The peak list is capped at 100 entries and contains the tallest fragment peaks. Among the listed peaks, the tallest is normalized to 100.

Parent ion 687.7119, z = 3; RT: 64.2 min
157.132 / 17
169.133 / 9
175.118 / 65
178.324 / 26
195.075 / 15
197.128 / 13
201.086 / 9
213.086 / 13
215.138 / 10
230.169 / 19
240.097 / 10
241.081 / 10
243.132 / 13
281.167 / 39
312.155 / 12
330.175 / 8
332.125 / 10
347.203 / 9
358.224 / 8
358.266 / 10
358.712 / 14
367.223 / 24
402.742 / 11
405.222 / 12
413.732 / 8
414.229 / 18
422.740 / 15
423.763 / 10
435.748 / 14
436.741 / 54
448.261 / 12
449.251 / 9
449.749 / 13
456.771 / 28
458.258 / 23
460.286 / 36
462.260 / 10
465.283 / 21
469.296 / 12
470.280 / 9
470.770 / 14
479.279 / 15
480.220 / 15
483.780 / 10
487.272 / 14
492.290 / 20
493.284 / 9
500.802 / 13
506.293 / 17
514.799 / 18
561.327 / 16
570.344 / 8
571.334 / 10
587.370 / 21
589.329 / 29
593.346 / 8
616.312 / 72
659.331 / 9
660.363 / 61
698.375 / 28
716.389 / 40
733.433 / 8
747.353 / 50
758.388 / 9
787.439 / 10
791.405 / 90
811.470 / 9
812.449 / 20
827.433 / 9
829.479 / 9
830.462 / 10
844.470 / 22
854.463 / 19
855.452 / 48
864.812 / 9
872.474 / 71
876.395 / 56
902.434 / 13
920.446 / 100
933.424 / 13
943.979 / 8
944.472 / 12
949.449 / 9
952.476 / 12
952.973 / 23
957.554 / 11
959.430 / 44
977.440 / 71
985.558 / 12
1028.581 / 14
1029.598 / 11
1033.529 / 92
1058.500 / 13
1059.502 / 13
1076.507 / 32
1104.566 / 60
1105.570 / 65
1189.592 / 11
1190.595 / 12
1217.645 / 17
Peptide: [TMT6plex]-KTQEQLALEMAELTAR [0.60]; else K[TMT6plex]TQEQLALEMAELTAR [0.40]
These differ only in where the modification sits.
Precursor neutral mass: 2060.114 Da
Interpreted peaks, assuming the first: 175.118: y(1) +R, 347.203: y(3) +TA, 460.286: y(4) +L, 589.329: y(5) +E, 660.363: y(6) +A, 791.405: y(7) +M, 920.446: y(8) +E, 1033.529: y(9) +L, 1104.566: y(10) +A, 1217.645: y(11) +L, 358.266: b(1) +[TMT6plex]-K, 587.370: b(3) +TQ, 358.712: b(4)++ +E, 844.470: b(5) +Q, 422.740: b(5)++, 957.554: b(6) +L, 479.279: b(6)++, 1028.581: b(7) +A, 514.799: b(7)++, 571.334: b(8)++ +L, 330.175: y(3)-NH3, 902.434: y(8)-H2O, 570.344: b(3)-NH3, 827.433: b(5)-NH3, 413.732: b(5)-H2O++, 414.229: b(5)-NH3++, 470.280: b(6)-H2O++, 470.770: b(6)-NH3++, 332.125: EMA internal, 230.169: intact tag, 1105.570: y(10) isotope

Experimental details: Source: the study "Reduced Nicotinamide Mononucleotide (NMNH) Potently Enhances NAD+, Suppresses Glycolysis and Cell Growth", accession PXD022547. Taxon: Homo sapiens. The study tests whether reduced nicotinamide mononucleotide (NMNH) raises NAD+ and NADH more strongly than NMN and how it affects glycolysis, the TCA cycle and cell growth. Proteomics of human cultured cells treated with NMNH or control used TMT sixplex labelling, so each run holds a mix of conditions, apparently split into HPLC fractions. Sample details: material: cultured cells. For digestion, trypsin was used. Which instrument and fragmentation? Orbitrap Fusion Lumos and HCD.